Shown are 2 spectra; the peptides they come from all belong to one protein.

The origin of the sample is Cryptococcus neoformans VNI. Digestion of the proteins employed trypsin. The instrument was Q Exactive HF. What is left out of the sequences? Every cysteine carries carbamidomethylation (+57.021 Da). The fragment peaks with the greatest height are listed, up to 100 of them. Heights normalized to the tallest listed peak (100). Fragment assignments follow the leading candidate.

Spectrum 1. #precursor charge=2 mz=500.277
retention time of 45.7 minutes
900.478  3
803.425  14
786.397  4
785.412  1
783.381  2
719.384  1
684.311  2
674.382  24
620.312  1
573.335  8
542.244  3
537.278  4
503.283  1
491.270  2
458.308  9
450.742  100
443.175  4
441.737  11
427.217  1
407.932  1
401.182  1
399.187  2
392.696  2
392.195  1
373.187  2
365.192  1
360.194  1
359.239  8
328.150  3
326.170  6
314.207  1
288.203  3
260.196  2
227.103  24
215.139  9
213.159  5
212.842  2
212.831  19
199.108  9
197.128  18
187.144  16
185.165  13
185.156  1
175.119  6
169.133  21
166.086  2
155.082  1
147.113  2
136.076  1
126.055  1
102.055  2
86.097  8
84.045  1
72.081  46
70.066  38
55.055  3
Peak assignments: 175.119 [y1] | 288.203 [y2] | 359.239 [y3] | 458.308 [y4] | 573.335 [y5] | 674.382 [y6] | 803.425 [y7] | 900.478 [y8] | 450.742 [y8(2+)] | 197.128 [b2] | 326.170 [b3] | 427.217 [b4] | 542.244 [b5] | 785.412 [y7-H2O] | 786.397 [y7-NH3] | 441.737 [y8-H2O(2+)] | 169.133 [a2] | 491.270 [prec-H2O(2+)] | 199.108 [internal PE-CO] | 227.103 [internal PE] | 328.150 [internal PET] | 443.175 [internal PETD] | 70.066 [imm(P)] | 72.081 [imm(V)] | 84.045 [imm(E-H2O)] | 86.097 [imm(L/I)] | 102.055 [imm(E)]
Potential peptides:
1) VPETDVALR (confidence 0.99)

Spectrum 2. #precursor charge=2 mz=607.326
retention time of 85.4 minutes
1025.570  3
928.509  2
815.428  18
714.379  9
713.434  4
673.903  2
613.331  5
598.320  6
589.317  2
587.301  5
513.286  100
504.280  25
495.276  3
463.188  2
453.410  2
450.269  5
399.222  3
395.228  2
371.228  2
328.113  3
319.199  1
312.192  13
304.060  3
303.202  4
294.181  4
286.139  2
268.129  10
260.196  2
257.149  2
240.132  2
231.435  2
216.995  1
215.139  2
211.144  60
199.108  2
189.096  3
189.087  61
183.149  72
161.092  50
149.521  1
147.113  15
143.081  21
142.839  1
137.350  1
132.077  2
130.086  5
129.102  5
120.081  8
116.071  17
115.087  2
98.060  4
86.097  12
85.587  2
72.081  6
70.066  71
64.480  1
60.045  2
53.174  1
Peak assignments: 147.113 [y1] | 303.202 [y3] | 450.269 [y4] | 613.331 [y5] | 714.379 [y6] | 815.428 [y7] | 928.509 [y8] | 1025.570 [y9] | 513.286 [y9(2+)] | 189.087 [b2] | 286.139 [b3] | 399.222 [b4] | 129.102 [y1-H2O] | 130.086 [y1-NH3] | 504.280 [y9-H2O(2+)] | 268.129 [b3-H2O] | 60.045 [a1] | 161.092 [a2] | 371.228 [a4] | 598.320 [prec-H2O(2+)] | 183.149 [internal PL-CO] | 199.108 [internal TP] | 211.144 [internal PL] | 215.139 [internal LT] | 294.181 [internal TPL-H2O] | 312.192 [internal TPL] | 70.066 [imm(P)] | 72.081 [imm(V)] | 86.097 [imm(L/I)] | 120.081 [imm(F)]
Potential peptides:
1) STPLTTYFGVK (confidence 0.99)

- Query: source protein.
  Catalase (CNAG_04981, J9VLB9).

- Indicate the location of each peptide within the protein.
  STPLTTYFGVK (31-41), VPETDVALR (42-50).

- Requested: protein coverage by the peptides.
  Together they cover 20 out of 714 residues (3%).